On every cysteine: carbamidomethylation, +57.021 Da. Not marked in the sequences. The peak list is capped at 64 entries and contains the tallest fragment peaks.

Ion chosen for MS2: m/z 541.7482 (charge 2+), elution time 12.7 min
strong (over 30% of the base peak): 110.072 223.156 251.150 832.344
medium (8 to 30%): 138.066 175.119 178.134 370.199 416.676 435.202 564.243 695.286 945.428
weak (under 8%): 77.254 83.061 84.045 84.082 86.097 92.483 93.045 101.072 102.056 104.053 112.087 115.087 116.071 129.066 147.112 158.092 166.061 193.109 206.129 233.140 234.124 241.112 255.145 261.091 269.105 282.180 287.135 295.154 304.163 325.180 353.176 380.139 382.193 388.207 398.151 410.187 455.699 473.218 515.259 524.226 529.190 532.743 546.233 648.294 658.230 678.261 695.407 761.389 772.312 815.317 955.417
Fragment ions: {"imm H": 110.07, "a2": 223.16, "y6": 832.34, "b2": 251.15, "y5": 695.29, "y1": 175.12, "y6^2+": 416.68, "b3-H2O": 370.20, "y7": 945.43, "y4": 564.24, "y3": 435.20, "imm L/I": 86.10, "internal HM": 269.11, "y7^2+": 473.22, "y6-NH3": 815.32, "internal ME": 261.09, "y1-NH3": 158.09, "parent-H2O^2+": 532.74, "internal HME": 398.15, "b3": 388.21, "imm R-NH3": 112.09, "internal HME-H2O": 380.14, "imm E": 102.06, "internal HMEM": 529.19, "imm E-H2O": 84.05, "imm M": 104.05, "internal HM-CO": 241.11, "internal LHM": 382.19, "b2-H2O": 233.14, "y2": 304.16, "y2-NH3": 287.14, "b5": 648.29, "y4-H2O": 546.23, "y5-NH3": 678.26}
Peptide call: HLHMEMER 0.99
Formula: C44H71N15O13S2; Calculated mass: 1081.4797 Da; Mass error: +2.0 ppm; Intensity explained: 85%; Bonds covered: 7 of 7; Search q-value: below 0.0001; Neutral mass: 1081.482 Da

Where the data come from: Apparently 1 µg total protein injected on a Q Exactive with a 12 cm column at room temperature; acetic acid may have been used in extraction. Protease used: trypsin. Peptides were fragmented with HCD.